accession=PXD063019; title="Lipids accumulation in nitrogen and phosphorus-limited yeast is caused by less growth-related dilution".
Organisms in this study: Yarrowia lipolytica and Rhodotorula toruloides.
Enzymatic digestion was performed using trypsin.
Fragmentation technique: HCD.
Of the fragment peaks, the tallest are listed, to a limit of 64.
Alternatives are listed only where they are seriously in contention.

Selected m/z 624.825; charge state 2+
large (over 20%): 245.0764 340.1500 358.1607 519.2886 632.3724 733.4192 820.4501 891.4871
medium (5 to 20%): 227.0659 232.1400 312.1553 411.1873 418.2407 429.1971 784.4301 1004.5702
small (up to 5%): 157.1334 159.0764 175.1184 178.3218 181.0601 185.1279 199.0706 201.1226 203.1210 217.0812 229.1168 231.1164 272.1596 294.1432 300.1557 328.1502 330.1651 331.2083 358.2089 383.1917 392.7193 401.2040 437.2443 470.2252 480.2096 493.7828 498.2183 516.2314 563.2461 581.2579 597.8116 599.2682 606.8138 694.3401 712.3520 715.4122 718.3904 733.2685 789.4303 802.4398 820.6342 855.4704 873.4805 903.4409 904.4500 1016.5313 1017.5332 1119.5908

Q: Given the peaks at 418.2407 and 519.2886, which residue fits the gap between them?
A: Spacing 101.0479 -> threonine (T), residue mass 101.0477.

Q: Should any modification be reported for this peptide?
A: No, none to report.

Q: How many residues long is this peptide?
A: Residue count: 12.

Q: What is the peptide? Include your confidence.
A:
  EDLASTLTSVGR (99%)

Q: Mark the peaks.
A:
- 157.1334: int LA-CO
- 159.0764: int AS
- 175.1184: y1
- 185.1279: int LA
- 201.1226: int DL-CO
- 217.0812: a2
- 227.0659: b2-H2O
- 229.1168: int DL
- 232.1400: y2
- 245.0764: b2
- 272.1596: int LAS
- 300.1557: int DLA
- 330.1651: a3
- 331.2083: y3
- 340.1500: b3-H2O
- 358.1607: b3
- 358.2089: y7-H2O++
- 401.2040: a4
- 411.1873: b4-H2O
- 418.2407: y4
- 429.1971: b4
- 437.2443: y9-H2O++
- 493.7828: y10-H2O++
- 498.2183: b5-H2O
- 516.2314: b5
- 519.2886: y5
- 599.2682: b6-H2O
- 632.3724: y6
- 712.3520: b7-H2O
- 715.4122: y7-H2O
- 733.4192: y7
- 802.4398: y8-H2O
- 820.4501: y8
- 873.4805: y9-H2O
- 891.4871: y9
- 1004.5702: y10
- 1119.5908: y11